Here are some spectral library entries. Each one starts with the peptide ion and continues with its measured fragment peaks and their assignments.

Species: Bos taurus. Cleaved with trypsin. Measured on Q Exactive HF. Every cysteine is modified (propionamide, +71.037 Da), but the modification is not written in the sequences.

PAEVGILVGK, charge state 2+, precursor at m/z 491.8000
70.066 / 100 imm P
169.097 / 44 b2
86.097 / 38 imm L/I
141.102 / 37 a2
298.140 / 28 b3
204.134 / 20 y2
586.391 / 17 y6
72.081 / 17 imm V
885.542 / 17 y9
814.504 / 17 y8
129.102 / 13 y1-H2O
303.205 / 12 y3
685.455 / 12 y7
147.113 / 11 y1
84.081 / 11 imm K-NH3
416.287 / 10 y4
567.312 / 7 b6
120.081 / 7
110.071 / 7
226.118 / 7
186.124 / 6 y2-H2O
397.208 / 6 b4
454.229 / 4 b5
130.086 / 4 y1-NH3
155.082 / 4
201.124 / 4 int. EV-CO
102.056 / 3 imm E
70.070 / 3
383.263 / 3 int. VGIL
686.467 / 3
284.199 / 3 int. GIL
201.087 / 3 int. AE
680.400 / 3 b7
537.269 / 3
157.134 / 3
209.104 / 3
84.045 / 3 imm E-H2O
369.212 / 3 a4
175.119 / 3
555.277 / 2
284.168 / 2
217.081 / 2
512.309 / 2
807.409 / 2
605.354 / 2
101.108 / 2 imm K
229.120 / 2 int. EV
759.340 / 2
117.102 / 2
115.086 / 2
311.210 / 2
329.183 / 2
173.127 / 2
88.610 / 2
796.494 / 2 y8-H2O
212.853 / 2
395.208 / 2
95.765 / 2
90.497 / 1
78.738 / 1
Confidence: confident

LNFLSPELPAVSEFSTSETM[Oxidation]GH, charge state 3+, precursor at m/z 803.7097
228.134 / 100 b2
375.202 / 90 b3
865.331 / 69 y8
677.255 / 59 y6
340.187 / 51 int. PEL
1012.401 / 50 y9
227.102 / 46 int. PE
169.097 / 44 int. PA
778.299 / 43 y7
1228.474 / 39 y11
461.180 / 34 y4
268.165 / 31 int. PAV
914.502 / 30 b8
213.098 / 30 y2
801.324 / 27
575.316 / 26 b5
314.134 / 26 int. SPE
897.475 / 25 b8-NH3
217.081 / 24 int. SE
948.402 / 23 y9-CH4SO
427.217 / 22 int. LSPE
1495.641 / 21 y14
590.224 / 21 y5
360.132 / 19 y3
714.301 / 18 y7-CH4SO
694.376 / 17
444.218 / 16
613.253 / 16 y6-CH4SO
296.133 / 16 y3-CH4SO
1082.578 / 16 b10
397.181 / 15 y4-CH4SO
330.180 / 15 int. FLS-H2O
337.186 / 15
462.234 / 15 int. NFLS
1164.478 / 15 y11-CH4SO
607.343 / 14 int. PELPAV
829.313 / 14
748.822 / 14 y14(2+) M+1
201.123 / 13 int. LS
784.383 / 13 b7-NH3
748.319 / 13 y14(2+)
508.276 / 13 int. PELPA
466.226 / 13
558.299 / 13 b5-NH3
488.284 / 12 b4
443.265 / 12
183.112 / 12 int. LS-H2O
189.086 / 11 int. ST
1141.437 / 11 y10
185.092 / 11 int. SP
211.108 / 11 b2-NH3
484.238 / 11 int. PAVSE
557.302 / 11 b5-H2O
1431.630 / 11 y14-CH4SO
261.158 / 10 int. FL
262.118 / 10 int. NF
355.196 / 10 int. PAVS
348.191 / 10 int. FLS
896.478 / 10 b8-H2O
530.295 / 9
199.071 / 9 int. SE-H2O
847.323 / 9 y8-H2O
200.139 / 9 a2
240.170 / 9
Confidence: confident